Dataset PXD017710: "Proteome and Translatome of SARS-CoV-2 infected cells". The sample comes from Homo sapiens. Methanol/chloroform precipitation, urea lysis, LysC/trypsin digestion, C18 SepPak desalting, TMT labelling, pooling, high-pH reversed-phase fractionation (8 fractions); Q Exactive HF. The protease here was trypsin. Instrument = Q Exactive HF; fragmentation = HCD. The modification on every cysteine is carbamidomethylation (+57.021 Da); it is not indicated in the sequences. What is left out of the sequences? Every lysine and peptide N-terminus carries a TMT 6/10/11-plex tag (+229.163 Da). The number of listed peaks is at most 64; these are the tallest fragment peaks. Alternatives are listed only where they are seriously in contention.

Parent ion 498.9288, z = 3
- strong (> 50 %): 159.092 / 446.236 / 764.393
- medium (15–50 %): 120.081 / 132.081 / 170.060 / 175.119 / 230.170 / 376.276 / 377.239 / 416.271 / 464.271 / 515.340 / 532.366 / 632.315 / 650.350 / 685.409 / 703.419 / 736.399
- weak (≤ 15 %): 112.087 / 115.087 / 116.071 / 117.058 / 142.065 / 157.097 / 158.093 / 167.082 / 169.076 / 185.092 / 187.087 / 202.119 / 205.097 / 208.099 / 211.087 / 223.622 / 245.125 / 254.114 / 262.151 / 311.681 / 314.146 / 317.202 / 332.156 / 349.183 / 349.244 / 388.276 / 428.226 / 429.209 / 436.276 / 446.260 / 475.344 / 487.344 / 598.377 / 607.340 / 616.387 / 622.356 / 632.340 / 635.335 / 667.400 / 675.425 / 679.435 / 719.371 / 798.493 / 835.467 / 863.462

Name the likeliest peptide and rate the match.
FSWNVWPSSR
Confidence in the match: 99%

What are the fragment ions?
imm W 159.09
y4 446.24
b4 764.39
imm F 120.08
b2 464.27
intact tag 230.17
b1 377.24
b3 650.35
y5 632.32
a4 736.40
y1 175.12
a3 622.36
y4-NH3 429.21
y1-NH3 158.09
a1 349.24
y3 349.18
y4-H2O 428.23
a2 436.28
a5 835.47
internal PS 185.09
y2-NH3 245.13
b2-H2O 446.26
internal PS-CO 157.10
y3-NH3 332.16
y2 262.15
b5 863.46
y4++ 223.62
imm R-NH3 112.09
b3-H2O 632.34
internal PS-H2O 167.08
Probably co-isolated: SVVTSIFGVK/3 at m/z 498.98, with y1 376.28, b2 416.27, y2 475.34, b3 515.34, y3 532.37, b4 616.39, y4 679.44, b5 703.42